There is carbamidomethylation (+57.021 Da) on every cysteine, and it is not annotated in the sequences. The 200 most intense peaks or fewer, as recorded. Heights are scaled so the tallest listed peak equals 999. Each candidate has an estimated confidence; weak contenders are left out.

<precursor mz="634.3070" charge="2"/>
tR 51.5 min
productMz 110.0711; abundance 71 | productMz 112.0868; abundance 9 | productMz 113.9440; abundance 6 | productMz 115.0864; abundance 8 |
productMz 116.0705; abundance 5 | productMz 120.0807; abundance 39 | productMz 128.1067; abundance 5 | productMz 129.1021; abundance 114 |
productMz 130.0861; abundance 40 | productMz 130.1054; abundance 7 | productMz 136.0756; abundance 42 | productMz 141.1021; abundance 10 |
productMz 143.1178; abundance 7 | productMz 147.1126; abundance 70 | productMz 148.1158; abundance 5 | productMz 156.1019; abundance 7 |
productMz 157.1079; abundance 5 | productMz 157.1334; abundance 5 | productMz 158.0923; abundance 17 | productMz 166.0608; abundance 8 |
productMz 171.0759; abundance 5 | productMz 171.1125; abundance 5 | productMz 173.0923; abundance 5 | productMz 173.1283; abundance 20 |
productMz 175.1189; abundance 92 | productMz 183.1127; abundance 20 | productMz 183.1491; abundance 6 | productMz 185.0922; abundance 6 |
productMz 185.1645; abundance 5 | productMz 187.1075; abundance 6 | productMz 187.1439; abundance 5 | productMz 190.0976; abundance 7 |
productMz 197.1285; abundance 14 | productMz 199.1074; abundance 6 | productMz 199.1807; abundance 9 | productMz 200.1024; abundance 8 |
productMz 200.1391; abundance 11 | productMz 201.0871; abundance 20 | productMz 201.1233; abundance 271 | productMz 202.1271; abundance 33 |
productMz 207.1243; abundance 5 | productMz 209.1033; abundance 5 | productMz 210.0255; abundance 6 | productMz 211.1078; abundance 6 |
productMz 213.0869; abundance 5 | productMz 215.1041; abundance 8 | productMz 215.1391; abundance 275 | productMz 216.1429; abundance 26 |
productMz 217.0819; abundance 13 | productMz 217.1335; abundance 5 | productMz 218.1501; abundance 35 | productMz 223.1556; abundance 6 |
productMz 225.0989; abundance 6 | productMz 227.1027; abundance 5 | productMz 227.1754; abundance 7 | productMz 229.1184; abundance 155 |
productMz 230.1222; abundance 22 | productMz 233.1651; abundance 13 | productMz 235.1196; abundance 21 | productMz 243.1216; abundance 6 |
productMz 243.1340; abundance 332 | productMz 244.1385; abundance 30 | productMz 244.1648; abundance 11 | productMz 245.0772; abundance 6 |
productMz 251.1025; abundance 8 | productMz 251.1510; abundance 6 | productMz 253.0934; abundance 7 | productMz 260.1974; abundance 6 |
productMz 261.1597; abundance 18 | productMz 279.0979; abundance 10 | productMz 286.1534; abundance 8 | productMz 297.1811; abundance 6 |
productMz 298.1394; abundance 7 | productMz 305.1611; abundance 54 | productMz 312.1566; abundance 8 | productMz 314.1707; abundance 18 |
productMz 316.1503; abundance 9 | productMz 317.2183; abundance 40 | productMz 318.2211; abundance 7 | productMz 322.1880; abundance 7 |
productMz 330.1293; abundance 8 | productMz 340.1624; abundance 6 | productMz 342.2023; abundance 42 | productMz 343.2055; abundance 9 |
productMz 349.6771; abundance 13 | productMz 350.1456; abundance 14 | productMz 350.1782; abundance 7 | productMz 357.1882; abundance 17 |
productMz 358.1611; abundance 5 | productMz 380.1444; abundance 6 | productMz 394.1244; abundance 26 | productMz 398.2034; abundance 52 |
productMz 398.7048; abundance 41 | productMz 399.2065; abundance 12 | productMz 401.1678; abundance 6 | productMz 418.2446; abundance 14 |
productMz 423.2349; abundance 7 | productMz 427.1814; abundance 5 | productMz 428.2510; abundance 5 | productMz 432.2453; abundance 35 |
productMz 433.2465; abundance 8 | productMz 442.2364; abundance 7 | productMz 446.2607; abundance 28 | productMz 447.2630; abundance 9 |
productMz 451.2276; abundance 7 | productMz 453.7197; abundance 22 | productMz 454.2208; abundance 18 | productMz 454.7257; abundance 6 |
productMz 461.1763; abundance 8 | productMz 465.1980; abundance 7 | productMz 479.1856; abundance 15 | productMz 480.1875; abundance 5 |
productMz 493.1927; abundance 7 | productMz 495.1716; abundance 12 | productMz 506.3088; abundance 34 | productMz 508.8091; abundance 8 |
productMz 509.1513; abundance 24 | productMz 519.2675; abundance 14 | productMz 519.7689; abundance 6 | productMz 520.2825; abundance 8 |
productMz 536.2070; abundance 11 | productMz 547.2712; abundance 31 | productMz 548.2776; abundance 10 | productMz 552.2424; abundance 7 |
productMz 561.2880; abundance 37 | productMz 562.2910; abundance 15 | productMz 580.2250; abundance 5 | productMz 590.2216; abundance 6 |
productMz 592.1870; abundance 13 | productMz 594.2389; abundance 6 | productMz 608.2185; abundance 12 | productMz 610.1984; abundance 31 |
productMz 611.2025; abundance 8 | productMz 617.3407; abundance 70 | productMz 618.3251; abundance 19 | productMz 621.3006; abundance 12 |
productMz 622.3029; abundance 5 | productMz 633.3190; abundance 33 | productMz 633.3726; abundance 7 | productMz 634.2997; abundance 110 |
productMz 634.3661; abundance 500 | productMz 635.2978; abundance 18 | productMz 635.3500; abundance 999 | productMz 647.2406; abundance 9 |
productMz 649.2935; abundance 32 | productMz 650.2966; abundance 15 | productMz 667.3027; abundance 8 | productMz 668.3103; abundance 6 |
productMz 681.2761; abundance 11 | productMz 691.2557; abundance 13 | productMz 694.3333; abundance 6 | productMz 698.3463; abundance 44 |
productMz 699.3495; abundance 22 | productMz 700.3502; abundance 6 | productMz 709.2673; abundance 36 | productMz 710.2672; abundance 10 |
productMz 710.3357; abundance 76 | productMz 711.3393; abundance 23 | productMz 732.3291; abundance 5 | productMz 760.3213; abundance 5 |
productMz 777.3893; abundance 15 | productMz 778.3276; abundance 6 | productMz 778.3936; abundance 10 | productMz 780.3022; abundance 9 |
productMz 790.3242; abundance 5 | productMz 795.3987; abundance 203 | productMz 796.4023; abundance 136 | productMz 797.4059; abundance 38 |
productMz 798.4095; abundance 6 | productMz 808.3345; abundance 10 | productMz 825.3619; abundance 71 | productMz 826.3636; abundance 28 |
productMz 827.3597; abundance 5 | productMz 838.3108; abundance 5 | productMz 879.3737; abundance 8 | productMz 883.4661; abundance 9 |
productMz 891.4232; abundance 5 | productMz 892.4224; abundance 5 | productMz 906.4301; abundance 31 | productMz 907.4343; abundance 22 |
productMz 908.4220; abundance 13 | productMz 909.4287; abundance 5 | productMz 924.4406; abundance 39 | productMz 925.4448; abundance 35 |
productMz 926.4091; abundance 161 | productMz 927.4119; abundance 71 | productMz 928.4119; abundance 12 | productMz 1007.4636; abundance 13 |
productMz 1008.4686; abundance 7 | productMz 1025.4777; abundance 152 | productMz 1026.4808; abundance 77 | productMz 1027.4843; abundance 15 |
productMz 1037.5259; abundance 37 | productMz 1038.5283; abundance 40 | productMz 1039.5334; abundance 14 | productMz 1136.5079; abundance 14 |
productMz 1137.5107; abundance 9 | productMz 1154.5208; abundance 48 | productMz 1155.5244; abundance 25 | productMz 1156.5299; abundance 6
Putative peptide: IEVTDYDDVAK
Confidence: 0.99
Molecular formula: C55H86N12O22
Calculated monoisotopic mass: 1266.5980 Da
Mass error: +1.2 ppm
Bonds covered: 10 of 10
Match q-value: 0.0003
Observed mass: 1266.599 Da
Order taken from the database: none
Explained peaks: [(147.11, "y1"), (218.15, "y2"), (317.22, "y3"), (432.25, "y4"), (547.27, "y5"), (710.34, "y6"), (825.36, "y7"), (926.41, "y8"), (1025.48, "y9"), (1154.52, "y10"), (243.13, "b2"), (342.20, "b3"), (129.10, "y1-H2O"), (130.09, "y1-NH3"), (200.14, "y2-H2O"), (201.12, "y2-NH3"), (808.33, "y7-NH3"), (1007.46, "y9-H2O"), (1136.51, "y10-H2O"), (215.14, "a2"), (143.12, "internal-VA-CO"), (171.11, "internal-VA"), (187.11, "internal-DV-CO"), (211.11, "internal-EV-H2O"), (215.10, "internal-DV"), (217.08, "internal-TD"), (229.12, "internal-EV"), (251.10, "internal-DY-CO"), (279.10, "internal-DY"), (298.14, "internal-VTD-H2O"), (316.15, "internal-VTD"), (330.13, "internal-DDV"), (380.14, "internal-TDY"), (394.12, "internal-DYD"), (401.17, "internal-DDVA"), (493.19, "internal-YDDV"), (495.17, "internal-TDYD"), (509.15, "internal-DYDD"), (136.08, "imm(Y)"), (130.11, "y1-H2O M+1"), (148.12, "y1 M+1"), (202.13, "y2-NH3 M+1"), (216.14, "a2 M+1"), (230.12, "internal-EV M+1"), (244.14, "b2 M+1"), (318.22, "y3 M+1"), (343.21, "b3 M+1"), (433.25, "y4 M+1"), (548.28, "y5 M+1"), (711.34, "y6 M+1"), (826.36, "y7 M+1"), (827.36, "y7 M+2"), (927.41, "y8 M+1"), (928.41, "y8 M+2"), (1008.47, "y9-H2O M+1"), (1026.48, "y9 M+1"), (1027.48, "y9 M+2"), (1137.51, "y10-H2O M+1"), (1155.52, "y10 M+1"), (1156.53, "y10 M+2")]

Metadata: Digestion was done with trypsin. Instrument and fragmentation method: Orbitrap Exploris 480, HCD.